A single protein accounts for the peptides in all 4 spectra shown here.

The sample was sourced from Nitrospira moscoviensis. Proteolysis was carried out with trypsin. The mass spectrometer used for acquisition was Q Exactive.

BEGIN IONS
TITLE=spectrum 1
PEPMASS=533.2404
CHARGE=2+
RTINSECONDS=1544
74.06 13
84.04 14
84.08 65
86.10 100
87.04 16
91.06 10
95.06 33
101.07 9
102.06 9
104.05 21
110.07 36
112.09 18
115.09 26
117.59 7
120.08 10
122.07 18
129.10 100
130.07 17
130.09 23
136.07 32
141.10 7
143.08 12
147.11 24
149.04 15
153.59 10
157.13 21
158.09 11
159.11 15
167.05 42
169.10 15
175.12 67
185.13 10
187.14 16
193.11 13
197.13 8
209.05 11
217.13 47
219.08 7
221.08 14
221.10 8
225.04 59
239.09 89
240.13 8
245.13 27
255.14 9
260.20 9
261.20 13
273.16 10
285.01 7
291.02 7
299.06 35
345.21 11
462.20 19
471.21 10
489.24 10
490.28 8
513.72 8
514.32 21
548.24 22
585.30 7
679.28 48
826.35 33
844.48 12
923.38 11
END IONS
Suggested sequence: AAPFMSNGDR, 0.99
Fragment assignments: y1 +R 175.12, y5 548.24, y6 +M 679.28, y7 +F 826.35, y8(2+) +P 462.20, b2 +AA 143.08, b3 +P 240.13, y1-17 158.09, a2 115.09, imm. M 104.05, imm. R-17 112.09, imm. F 120.08

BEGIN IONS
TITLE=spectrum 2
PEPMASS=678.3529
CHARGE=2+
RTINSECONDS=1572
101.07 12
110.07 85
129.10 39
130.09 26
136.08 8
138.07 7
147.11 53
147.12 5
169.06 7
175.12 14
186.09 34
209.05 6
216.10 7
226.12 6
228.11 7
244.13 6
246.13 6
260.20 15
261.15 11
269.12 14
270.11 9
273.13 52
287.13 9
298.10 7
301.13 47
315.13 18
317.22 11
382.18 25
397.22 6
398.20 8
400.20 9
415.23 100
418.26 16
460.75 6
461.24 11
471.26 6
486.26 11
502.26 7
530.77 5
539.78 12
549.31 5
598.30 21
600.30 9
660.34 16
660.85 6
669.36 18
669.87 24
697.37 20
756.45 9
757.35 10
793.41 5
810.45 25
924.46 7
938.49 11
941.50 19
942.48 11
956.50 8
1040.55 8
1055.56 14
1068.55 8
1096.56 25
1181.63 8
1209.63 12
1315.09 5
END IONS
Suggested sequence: HYVTAANLAPGNK, 0.99
Fragment assignments: y1 +K 147.11, y2 +N 261.15, y4 +PG 415.23, y5 +A 486.26, y10 956.50, y11 +V 1055.56, b2 +HY 301.13, b3 +V 400.20, b7 757.35, y1-18 129.10, y1-17 130.09, y2-17 244.13, y4-18 397.22, y4-17 398.20, y10-18 938.49, b3-18 382.18, b9-17 924.46, a2 273.13, internal AN 186.09, internal APG 226.12, internal PGN 269.12, imm. H 110.07, imm. Y 136.08
Probable co-eluting peptide: QSVREPLQTGIK/2 at m/z 678.38, with b2 216.10, y2 260.20, y3 317.22, y4 418.26, b5 600.30, y7 756.45

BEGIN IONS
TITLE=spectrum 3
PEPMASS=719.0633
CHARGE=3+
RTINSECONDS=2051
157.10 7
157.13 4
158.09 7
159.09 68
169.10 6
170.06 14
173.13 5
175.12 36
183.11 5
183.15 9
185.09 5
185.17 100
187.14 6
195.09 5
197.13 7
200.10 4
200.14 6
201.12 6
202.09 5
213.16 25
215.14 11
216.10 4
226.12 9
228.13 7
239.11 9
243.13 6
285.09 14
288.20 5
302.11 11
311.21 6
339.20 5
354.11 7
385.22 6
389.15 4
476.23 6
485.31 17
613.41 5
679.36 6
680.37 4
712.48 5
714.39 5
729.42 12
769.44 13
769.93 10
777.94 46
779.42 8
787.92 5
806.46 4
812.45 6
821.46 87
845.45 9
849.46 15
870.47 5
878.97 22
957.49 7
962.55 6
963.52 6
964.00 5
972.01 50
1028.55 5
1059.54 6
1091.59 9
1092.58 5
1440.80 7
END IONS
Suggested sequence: VIWDSPPLREIGLNYNIR, 0.99
Fragment assignments: y1 +R 175.12, y2 +I 288.20, y5 +NYN 679.36, y7 +GL 849.46, y8 +I 962.55, y9 +E 1091.59, y12(2+) +PLR 729.42, y13(2+) +P 777.94, y14(2+) +S 821.46, y15(2+) +D 878.97, y16(2+) +W 972.01, b2 +VI 213.16, y1-17 158.09, y3-17 385.22, y12-17 1440.80, y13-17(2+) 769.44, y14-18(2+) 812.45, y15-17(2+) 870.47, a2 185.17, internal SP-28 157.10, internal SP 185.09, internal LN-28 200.14, internal EI-28 215.14, internal LN 228.13, internal EI 243.13, internal WD 302.11, internal WDS 389.15, imm. W 159.09

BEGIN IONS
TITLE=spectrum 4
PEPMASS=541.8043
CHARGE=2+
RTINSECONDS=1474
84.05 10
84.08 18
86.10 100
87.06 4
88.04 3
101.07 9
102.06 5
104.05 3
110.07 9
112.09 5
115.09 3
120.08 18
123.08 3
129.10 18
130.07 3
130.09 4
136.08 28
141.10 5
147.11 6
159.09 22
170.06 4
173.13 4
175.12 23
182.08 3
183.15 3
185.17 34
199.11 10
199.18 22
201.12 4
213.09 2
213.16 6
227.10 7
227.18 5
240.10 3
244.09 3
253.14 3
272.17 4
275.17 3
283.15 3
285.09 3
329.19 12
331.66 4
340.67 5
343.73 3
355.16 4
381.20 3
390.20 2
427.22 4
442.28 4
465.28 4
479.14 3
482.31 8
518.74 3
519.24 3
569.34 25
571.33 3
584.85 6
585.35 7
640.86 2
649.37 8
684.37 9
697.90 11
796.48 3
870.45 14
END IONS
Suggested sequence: VIWDSPPLR, 0.99
Fragment assignments: y1 +R 175.12, y4 +PPL 482.31, y5 +S 569.34, y6 +D 684.37, y7 +W 870.45, b2 +VI 213.16, y4-17 465.28, y7-17(2+) 427.22, a2 185.17, imm. L/I 86.10, imm. D 88.04, imm. R-17 112.09, imm. W 159.09

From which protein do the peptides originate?
Uncharacterized protein (NITMOv2_2263, A0A0K2GCT6).

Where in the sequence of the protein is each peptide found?
AAPFMSNGDR (43-52), HYVTAANLAPGNK (99-111), VIWDSPPLR (112-120), VIWDSPPLREIGLNYNIR (112-129).

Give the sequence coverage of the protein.
A total of 41 of 142 residues (29%).